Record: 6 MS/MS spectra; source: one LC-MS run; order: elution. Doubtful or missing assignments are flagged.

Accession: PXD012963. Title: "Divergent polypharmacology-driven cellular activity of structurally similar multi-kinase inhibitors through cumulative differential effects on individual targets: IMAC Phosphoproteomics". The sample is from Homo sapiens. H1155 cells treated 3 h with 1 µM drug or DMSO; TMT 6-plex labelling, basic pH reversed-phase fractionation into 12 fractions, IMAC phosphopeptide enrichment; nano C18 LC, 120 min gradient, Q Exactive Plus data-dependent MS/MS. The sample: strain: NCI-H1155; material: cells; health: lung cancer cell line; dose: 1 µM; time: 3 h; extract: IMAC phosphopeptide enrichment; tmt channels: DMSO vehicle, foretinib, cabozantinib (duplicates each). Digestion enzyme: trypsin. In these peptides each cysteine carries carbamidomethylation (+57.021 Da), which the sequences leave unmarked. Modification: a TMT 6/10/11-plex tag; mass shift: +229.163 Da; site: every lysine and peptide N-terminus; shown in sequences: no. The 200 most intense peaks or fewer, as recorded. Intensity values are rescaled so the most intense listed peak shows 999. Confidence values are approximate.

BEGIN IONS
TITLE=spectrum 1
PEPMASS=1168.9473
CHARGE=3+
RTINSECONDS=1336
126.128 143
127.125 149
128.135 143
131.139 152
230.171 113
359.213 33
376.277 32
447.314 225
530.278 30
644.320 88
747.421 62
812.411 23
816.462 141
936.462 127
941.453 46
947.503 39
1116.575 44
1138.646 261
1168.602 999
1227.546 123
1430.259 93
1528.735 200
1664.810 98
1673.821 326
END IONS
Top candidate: EGNNPAENGDAKTDQAQKAEGAGDAK selected as M+2
Est. probability: 90%
Precursor neutral mass: 3503.820 Da (M+2 peak); Order not fixed by the main ion series: G2-N3, P5-A6, N8-D10, A11-D14, Q15-K18, A19-E20, G21-D24
Peak identities: 1138.646 [y16²⁺]; 447.314 [y2]; 131.139 [reporter]; 127.125 [reporter]; 128.135 [reporter]; 126.128 [reporter]; 816.462 [y12²⁺]; 936.462 [b14²⁺]; 1227.546 [b10]; 230.171 [tag ion]; 1430.259 [y22²⁺]; 644.320 [b4]; 747.421 [y6]; 941.453 [b7]; 947.503 [y8]; 359.213 [b1]; 376.277 [y1]; 530.278 [b3]; 812.411 [b6]

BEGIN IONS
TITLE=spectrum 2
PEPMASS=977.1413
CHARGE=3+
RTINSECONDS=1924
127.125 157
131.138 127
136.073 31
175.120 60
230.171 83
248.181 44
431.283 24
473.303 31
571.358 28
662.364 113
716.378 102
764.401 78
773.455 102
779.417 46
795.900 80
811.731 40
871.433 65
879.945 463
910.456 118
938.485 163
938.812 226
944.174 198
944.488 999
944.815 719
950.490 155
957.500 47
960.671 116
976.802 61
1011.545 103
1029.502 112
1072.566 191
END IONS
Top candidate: SRPTPQDYEMRVS(ph)PSDTTPLVSR selected as M+1
Est. probability: 90%
Precursor neutral mass: 2928.402 Da (M+1 peak); Order not fixed by the main ion series: S1-R2, P3-D7, Y8-R11, V12-S13, P14-D16, P19-S22
Peak identities: 879.945 [b13-H3PO4²⁺]; 1072.566 [y10]; 127.125 [reporter]; 131.138 [reporter]; 910.456 [y16-H3PO4²⁺]; 1029.502 [b16-H3PO4²⁺]; 1011.545 [b7]; 773.455 [y7]; 230.171 [tag ion]; 795.900 [b11²⁺]; 764.401 [y14-H3PO4²⁺]; 175.120 [y1]; 957.500 [y9-H2O]; 473.303 [b2]; 571.358 [y5]

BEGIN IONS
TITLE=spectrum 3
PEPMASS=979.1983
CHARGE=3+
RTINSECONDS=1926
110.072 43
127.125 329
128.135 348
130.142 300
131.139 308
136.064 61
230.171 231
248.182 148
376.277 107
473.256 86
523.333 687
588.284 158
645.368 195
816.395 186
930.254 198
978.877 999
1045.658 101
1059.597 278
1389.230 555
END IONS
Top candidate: QDDIDLQKDDEDTREALVK selected as M+2
Est. probability: 90%
Precursor neutral mass: 2934.573 Da (M+2 peak); Order not fixed by the main ion series: Q1-D2, I4-D5, L6-D10, E11-D12, T13-V18
Peak identities: 523.333 [y7²⁺]; 128.135 [reporter]; 127.125 [reporter]; 131.139 [reporter]; 130.142 [reporter]; 1059.597 [y14²⁺]; 230.171 [tag ion]; 645.368 [y9²⁺]; 816.395 [b5]; 588.284 [b3]; 376.277 [y1]; 1045.658 [y7]; 473.256 [b2]

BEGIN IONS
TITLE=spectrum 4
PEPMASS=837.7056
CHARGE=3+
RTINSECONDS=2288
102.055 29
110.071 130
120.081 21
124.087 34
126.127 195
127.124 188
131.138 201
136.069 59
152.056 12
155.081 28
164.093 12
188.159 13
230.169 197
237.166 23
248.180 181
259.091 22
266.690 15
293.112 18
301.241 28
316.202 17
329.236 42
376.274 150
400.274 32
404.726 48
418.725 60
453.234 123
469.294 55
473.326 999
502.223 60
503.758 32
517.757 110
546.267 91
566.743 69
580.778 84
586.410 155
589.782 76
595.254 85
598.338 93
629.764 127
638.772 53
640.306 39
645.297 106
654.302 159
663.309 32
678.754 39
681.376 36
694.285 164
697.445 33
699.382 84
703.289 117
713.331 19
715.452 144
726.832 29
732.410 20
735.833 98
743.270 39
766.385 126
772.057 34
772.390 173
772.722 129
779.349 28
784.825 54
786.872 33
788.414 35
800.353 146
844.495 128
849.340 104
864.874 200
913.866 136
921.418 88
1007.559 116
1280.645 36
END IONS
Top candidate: VAS(ph)ETHS(ph)EGSEYEELPK selected as M+1
Est. probability: 98%
Precursor neutral mass: 2510.095 Da (M+1 peak); Order not fixed by the main ion series: S3-E8, G9-E11
Peak identities: 473.326 [y2]; 131.138 [reporter]; 230.169 [tag ion]; 126.127 [reporter]; 127.124 [reporter]; 586.410 [y3]; 376.274 [y1]; 715.452 [y4]; 913.866 [b14-H3PO4²⁺]; 110.071 [immonium H]; 844.495 [y5]; 703.289 [b11-H3PO4²⁺]; 1007.559 [y6]; 849.340 [b13-H3PO4²⁺]; 598.338 [b4-H3PO4]; 595.254 [b9-H3PO4²⁺]; 699.382 [b5-H3PO4]; 566.743 [b8-H3PO4²⁺]; 502.223 [b7-H3PO4²⁺]; 418.725 [b6-H3PO4²⁺]; 469.294 [b3-H3PO4]; 784.825 [b12-H3PO4²⁺]; 638.772 [b10-H3PO4²⁺]; 329.236 [b1]; 678.754 [b10-H2O²⁺]; 743.270 [b11-H2O²⁺]; 1280.645 [y9]; 697.445 [y4-H2O]; 400.274 [b2]; 102.055 [immonium E]; 301.241 [a1]; 779.349 [b5-H2O]; 237.166 [y2²⁺]; 259.091 [internal EE]; 293.112 [internal EY]

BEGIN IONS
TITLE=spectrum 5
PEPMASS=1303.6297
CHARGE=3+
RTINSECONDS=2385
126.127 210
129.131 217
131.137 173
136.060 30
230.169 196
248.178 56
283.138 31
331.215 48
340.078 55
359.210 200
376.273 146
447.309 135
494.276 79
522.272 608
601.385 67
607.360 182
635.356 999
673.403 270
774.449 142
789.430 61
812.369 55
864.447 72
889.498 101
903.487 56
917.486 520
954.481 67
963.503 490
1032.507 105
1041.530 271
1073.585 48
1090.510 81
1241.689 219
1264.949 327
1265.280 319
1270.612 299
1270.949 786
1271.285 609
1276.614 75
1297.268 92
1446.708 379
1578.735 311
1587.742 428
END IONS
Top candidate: EYIPGQPPLSQSSDSS(ph)PTRNSEPAGLETPEAK selected as M+1
Est. probability: 80%
Other possibilities: EYIPGQPPLSQSSDS(ph)SPTRNSEPAGLETPEAK selected as M+1 - 5%
The site of the modification is ambiguous.
Precursor neutral mass: 3907.867 Da (M+1 peak)
Peak identities for the leading candidate: 635.356 [b3]; 522.272 [b2]; 917.486 [b6]; 963.503 [y16²⁺]; 1041.530 [y18-H3PO4²⁺]; 673.403 [y4]; 1241.689 [y10]; 129.131 [reporter]; 126.127 [reporter]; 359.210 [b1]; 230.169 [tag ion]; 607.360 [a3]; 131.137 [reporter]; 376.273 [y1]; 774.449 [y5]; 447.309 [y2]; 1090.510 [y18²⁺]; 494.276 [a2]; 864.447 [y14²⁺]; 789.430 [b5]; 903.487 [y6]; 331.215 [a1]; 283.138 [internal PGQ]

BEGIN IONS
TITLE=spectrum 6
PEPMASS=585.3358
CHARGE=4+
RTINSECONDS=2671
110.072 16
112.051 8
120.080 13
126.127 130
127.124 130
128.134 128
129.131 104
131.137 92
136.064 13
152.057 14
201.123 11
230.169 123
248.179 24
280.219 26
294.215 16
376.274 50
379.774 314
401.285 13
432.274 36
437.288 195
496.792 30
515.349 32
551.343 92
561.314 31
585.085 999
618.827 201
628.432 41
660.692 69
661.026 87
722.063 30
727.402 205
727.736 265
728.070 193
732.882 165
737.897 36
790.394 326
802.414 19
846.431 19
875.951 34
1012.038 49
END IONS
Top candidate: KFEEEDLDDILRK selected as M+1
Est. probability: 99%
Precursor neutral mass: 2337.314 Da (M+1 peak); Order not fixed by the main ion series: L7-D8, I10-R12
Peak identities: 585.085 [precursor⁴⁺]; 790.394 [b9²⁺]; 379.774 [y4²⁺]; 618.827 [b6²⁺]; 437.288 [y5²⁺]; 732.882 [b8²⁺]; 126.127 [reporter]; 127.124 [reporter]; 128.134 [reporter]; 230.169 [tag ion]; 129.131 [reporter]; 131.137 [reporter]; 551.343 [y7²⁺]; 376.274 [y1]; 628.432 [y3-NH3]; 737.897 [y10²⁺]; 432.274 [b3²⁺]; 875.951 [y12²⁺]; 515.349 [y2-NH3]; 561.314 [b5²⁺]; 496.792 [b4²⁺]; 802.414 [y11²⁺]; 294.215 [b1²⁺]; 120.080 [immonium F]